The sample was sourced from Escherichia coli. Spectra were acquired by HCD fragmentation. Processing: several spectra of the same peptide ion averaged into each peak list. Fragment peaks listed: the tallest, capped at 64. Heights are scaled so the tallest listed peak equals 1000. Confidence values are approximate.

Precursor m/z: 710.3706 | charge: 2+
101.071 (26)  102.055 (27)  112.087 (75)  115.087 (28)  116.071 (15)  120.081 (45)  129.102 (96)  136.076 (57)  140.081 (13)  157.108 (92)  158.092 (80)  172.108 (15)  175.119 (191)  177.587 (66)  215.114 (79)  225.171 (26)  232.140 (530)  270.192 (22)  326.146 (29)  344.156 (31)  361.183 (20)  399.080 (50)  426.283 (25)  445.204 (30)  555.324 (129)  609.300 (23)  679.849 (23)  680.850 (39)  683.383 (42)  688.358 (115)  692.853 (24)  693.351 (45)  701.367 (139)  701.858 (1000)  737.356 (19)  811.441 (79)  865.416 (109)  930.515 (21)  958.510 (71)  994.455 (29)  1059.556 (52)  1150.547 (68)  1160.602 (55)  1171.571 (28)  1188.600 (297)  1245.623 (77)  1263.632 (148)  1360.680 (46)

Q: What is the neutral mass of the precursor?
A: Using (m/z − 1.00728) × 2, the mass is 1418.727 Da.

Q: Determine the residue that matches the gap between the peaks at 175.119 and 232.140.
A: The gap equals 57.021 and corresponds to glycine (G), which has a residue mass of 57.021.

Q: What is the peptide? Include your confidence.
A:
- RLGVEQQFTEGR (99%)

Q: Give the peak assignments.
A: 101.071 [immonium Q] | 102.055 [immonium E] | 112.087 [immonium R-NH3] | 120.081 [immonium F] | 157.108 [y1-H2O] | 158.092 [y1-NH3] | 175.119 [y1] | 215.114 [y2-NH3] | 232.140 [y2] | 270.192 [b2] | 344.156 [y3-NH3] | 361.183 [y3] | 426.283 [b4] | 445.204 [y4-NH3] | 555.324 [b5] | 609.300 [y5] | 683.383 [b6] | 701.367 [prec-H2O++] | 701.858 [prec-NH3++] | 737.356 [y6] | 811.441 [b7] | 865.416 [y7] | 930.515 [a8] | 958.510 [b8] | 994.455 [y8] | 1059.556 [b9] | 1150.547 [y10] | 1160.602 [a10] | 1171.571 [b10-NH3] | 1188.600 [b10] | 1245.623 [b11] | 1263.632 [y11]

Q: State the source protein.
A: Dimethyl sulfoxide reductase DmsA (dmsA, P18775), residues 576 to 587.

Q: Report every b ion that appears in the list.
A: b2, b4, b5, b6, b7, b8, b9, b10 and b11.

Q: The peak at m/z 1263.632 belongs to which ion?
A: The peak at m/z 1263.632 belongs to y11, i.e. the last 11 residues (LGVEQQFTEGR), charge 1+.